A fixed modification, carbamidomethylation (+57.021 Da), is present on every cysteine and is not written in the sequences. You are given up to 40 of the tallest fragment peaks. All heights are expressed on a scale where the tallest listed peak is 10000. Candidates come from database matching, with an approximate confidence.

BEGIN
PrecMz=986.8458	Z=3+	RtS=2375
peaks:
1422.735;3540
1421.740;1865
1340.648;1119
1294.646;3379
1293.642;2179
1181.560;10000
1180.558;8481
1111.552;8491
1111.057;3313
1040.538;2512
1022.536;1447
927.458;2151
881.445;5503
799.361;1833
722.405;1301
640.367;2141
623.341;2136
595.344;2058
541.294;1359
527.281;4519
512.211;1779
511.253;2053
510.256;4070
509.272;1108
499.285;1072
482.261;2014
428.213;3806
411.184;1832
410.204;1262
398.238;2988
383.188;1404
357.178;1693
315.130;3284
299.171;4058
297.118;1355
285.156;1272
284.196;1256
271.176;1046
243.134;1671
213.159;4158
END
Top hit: VLENALVPPMGESTVKLPSDAGSNITYR (0.90)
Formula: C129H212N34O43S
Monoisotopic mass: 2957.5168 Da
Precursor error: -0.4 ppm
Measured neutral mass: 2957.516 Da
Order not fixed by the main ion series: V1-L2, E3-A5, V7-V15, P18-D20, A21-R28
Interpreted peaks: {"b2": 213.16, "int(ALV)": 284.20, "int(ENA-H2O)": 297.12, "int(NAL)": 299.17, "int(ENA)": 315.13, "int(LEN)": 357.18, "int(NALV)": 398.24, "int(LENA)": 428.21, "a5": 499.29, "b5-H2O": 509.27, "b5-NH3": 510.26, "b5": 527.28, "b6-NH3": 623.34, "b6": 640.37, "b7-NH3": 722.41, "y8": 881.45, "y11": 1180.56, "y11 iso1": 1181.56, "y12": 1293.64, "y12 iso1": 1294.65, "y13": 1421.74}

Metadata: The protease used was trypsin. Data acquired on Q Exactive.